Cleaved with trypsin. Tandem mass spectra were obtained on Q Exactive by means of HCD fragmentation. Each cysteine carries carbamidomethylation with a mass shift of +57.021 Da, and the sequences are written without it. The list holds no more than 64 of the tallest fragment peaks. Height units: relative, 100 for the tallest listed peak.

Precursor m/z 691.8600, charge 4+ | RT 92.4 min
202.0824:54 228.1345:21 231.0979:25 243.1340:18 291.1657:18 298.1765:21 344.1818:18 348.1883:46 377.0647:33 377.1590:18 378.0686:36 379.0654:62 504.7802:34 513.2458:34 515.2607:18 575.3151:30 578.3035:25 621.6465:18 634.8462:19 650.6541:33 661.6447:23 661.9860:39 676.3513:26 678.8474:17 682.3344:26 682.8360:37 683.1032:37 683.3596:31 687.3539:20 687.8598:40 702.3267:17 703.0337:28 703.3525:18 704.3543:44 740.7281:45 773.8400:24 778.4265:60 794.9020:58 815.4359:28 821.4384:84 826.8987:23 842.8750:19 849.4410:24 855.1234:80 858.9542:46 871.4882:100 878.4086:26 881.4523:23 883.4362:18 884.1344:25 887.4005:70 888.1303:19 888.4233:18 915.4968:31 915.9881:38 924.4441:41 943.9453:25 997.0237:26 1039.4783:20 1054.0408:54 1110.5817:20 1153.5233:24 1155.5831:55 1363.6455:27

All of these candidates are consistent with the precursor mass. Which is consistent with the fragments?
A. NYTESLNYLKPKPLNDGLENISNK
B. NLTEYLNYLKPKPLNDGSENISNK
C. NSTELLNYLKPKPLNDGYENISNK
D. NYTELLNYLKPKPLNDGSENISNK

Pick C, NSTELLNYLKPKPLNDGYENISNK.

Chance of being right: 99%
Assigned peaks: {"821.4384": "y21+++", "855.1234": "y22+++", "778.4265": "y20+++", "794.9020": "y14++", "1054.0408": "y18++", "202.0824": "b2", "858.9542": "y15++", "348.1883": "y3", "740.7281": "y19+++", "704.3543": "y6", "924.4441": "y8", "682.8360": "y12++ 13C", "915.4968": "y16++", "575.3151": "y5", "703.0337": "y18+++", "1363.6455": "y12", "682.3344": "y12++", "997.0237": "y17++", "231.0979": "internal TE", "884.1344": "y23+++", "1153.5233": "y10", "228.1345": "internal LN", "1110.5817": "y19++", "1039.4783": "y9", "687.3539": "precursor-H2O++++", "344.1818": "internal TEL", "243.1340": "internal EL"}